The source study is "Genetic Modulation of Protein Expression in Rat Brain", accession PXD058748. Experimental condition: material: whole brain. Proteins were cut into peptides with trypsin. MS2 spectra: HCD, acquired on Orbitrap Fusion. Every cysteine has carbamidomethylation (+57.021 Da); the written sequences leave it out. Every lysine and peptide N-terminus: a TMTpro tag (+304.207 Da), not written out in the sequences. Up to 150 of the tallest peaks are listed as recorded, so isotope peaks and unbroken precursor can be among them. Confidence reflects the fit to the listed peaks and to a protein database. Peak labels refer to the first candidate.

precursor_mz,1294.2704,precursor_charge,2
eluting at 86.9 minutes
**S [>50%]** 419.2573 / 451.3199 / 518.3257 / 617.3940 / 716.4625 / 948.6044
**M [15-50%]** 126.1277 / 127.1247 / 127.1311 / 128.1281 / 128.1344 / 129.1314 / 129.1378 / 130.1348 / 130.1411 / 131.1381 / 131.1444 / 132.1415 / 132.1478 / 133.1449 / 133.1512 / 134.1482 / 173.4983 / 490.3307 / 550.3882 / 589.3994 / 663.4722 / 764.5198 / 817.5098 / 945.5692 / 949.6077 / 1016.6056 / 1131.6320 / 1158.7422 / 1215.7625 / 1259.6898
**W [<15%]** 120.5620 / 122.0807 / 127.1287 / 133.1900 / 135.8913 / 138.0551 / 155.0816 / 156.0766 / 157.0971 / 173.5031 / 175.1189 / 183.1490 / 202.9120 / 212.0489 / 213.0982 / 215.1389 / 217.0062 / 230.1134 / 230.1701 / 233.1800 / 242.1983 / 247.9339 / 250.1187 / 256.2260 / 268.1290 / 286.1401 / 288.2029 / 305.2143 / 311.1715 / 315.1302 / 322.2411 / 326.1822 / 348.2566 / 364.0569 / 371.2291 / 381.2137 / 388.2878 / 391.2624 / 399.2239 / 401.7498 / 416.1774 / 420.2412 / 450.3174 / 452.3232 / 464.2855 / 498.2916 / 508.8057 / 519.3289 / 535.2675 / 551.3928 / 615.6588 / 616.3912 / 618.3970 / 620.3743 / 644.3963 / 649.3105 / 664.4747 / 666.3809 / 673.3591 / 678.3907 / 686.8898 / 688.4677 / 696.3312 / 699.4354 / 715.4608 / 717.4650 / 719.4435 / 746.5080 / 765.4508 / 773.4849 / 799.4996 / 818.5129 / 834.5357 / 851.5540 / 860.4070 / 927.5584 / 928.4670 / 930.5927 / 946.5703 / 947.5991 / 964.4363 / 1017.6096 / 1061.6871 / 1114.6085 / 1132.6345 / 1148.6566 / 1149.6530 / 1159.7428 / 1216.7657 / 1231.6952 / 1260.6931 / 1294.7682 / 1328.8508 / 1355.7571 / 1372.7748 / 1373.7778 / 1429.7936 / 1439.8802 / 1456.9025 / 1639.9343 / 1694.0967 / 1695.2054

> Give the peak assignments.
| m/z | ion |
|---|---|
| 451.3199 | y1 +K |
| 550.3882 | y2 +V |
| 663.4722 | y3 +L |
| 764.5198 | y4 +T |
| 851.5540 | y5 +S |
| 948.6044 | y6 +P |
| 1061.6871 | y7 +L |
| 1158.7422 | y8 +P |
| 1215.7625 | y9 +G |
| 1328.8508 | y10 +L |
| 1456.9025 | y11 +Q |
| 419.2573 | b1 +N |
| 518.3257 | b2 +V |
| 617.3940 | b3 +V |
| 716.4625 | b4 +V |
| 817.5098 | b5 +T |
| 945.5692 | b6 +Q |
| 1016.6056 | b7 +A |
| 1131.6320 | b8 +D |
| 1259.6898 | b9 +Q |
| 1372.7748 | b10 +L |
| 1429.7936 | b11 +G |
| 1639.9343 | b13 +PL |
| 746.5080 | y4-H2O |
| 930.5927 | y6-H2O |
| 1439.8802 | y11-NH3 |
| 699.4354 | b4-NH3 |
| 799.4996 | b5-H2O |
| 927.5584 | b6-H2O |
| 1114.6085 | b8-NH3 |
| 1355.7571 | b10-NH3 |
| 391.2624 | a1 |
| 490.3307 | a2 |
| 589.3994 | a3 |
| 688.4677 | a4 |
| 1231.6952 | a9 |
| 155.0816 | internal GP |
| 215.1389 | internal TL |
| 230.1134 | internal TQ |
| 268.1290 | internal PST-H2O |
| 286.1401 | internal PST |
| 315.1302 | internal QAD |
| 399.2239 | internal LPST |
| 416.1774 | internal TQAD |
| 498.2916 | internal PSTLV |
| 305.2143 | tag ion |
| 126.1277 | reporter ion |
| 127.1247 | reporter ion |
| 127.1287 | reporter ion |
| 127.1311 | reporter ion |
| 128.1281 | reporter ion |
| 128.1344 | reporter ion |
| 129.1314 | reporter ion |
| 129.1378 | reporter ion |
| 130.1348 | reporter ion |
| 130.1411 | reporter ion |
| 131.1381 | reporter ion |
| 131.1444 | reporter ion |
| 132.1415 | reporter ion |
| 132.1478 | reporter ion |
| 133.1449 | reporter ion |
| 133.1512 | reporter ion |
| 134.1482 | reporter ion |
| 452.3232 | y1 isotope |
| 519.3289 | b2 isotope |
| 551.3928 | y2 isotope |
| 618.3970 | b3 isotope |
| 664.4747 | y3 isotope |
| 717.4650 | b4 isotope |
| 818.5129 | b5 isotope |
| 946.5703 | b6 isotope |
| 949.6077 | y6 isotope |
| 1017.6096 | b7 isotope |
| 1132.6345 | b8 isotope |
| 1159.7428 | y8 isotope |
| 1216.7657 | y9 isotope |
| 1260.6931 | b9 isotope |
| 1373.7778 | b10 isotope |

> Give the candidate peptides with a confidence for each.
NVVVTQADQLGPLPSTLVK, probability 99%